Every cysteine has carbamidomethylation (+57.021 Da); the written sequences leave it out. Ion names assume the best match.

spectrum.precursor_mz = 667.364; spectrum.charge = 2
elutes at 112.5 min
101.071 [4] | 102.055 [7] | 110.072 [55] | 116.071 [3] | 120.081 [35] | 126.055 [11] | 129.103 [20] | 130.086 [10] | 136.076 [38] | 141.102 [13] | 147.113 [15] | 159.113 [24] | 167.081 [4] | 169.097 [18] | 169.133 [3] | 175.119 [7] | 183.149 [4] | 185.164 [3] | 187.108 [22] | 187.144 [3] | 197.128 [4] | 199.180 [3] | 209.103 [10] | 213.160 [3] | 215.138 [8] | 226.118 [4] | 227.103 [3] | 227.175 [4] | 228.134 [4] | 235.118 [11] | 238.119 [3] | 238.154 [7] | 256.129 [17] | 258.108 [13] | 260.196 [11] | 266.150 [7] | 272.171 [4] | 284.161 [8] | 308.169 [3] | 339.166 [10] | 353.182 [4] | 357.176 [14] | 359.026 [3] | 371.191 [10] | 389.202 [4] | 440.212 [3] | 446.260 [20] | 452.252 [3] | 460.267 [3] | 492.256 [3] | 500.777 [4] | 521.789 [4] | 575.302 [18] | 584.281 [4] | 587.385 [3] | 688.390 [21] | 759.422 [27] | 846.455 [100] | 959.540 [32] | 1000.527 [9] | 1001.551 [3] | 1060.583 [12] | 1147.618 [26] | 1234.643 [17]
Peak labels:
| m/z | ion |
|---|---|
| 147.113 | y1 |
| 260.196 | y2 |
| 446.260 | y4 |
| 688.390 | y6 |
| 846.455 | y8 |
| 959.540 | y9 |
| 1060.583 | y10 |
| 1147.618 | y11 |
| 1234.643 | y12 |
| 187.108 | b2 |
| 575.302 | b6 |
| 759.422 | b8 |
| 129.103 | y1-H2O |
| 130.086 | y1-NH3 |
| 521.789 | y10-H2O 2+ |
| 169.097 | b2-H2O |
| 256.129 | b3-H2O |
| 357.176 | b4-H2O |
| 159.113 | a2 |
| 187.144 | internal-TL-CO |
| 197.128 | internal-TL-H2O |
| 215.138 | internal-TL |
| 371.191 | internal-ALEG |
| 389.202 | internal-SSTL |
| 102.055 | E immonium |
Interpretation: VSSTLSALEGELK
Confidence: 0.99
Next best: nothing close
Mods: none
Backbone bonds with an ion: 11 of 12

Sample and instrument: Sample species: Aedes aegypti aegypti. Sample conditions: material: eggshell from mature ovarian follicles; extract: 6 M guanidine hydrochloride extraction, gel band; time: 4 days after blood meal. The proteins had been digested by trypsin. Instrument = Q Exactive Plus.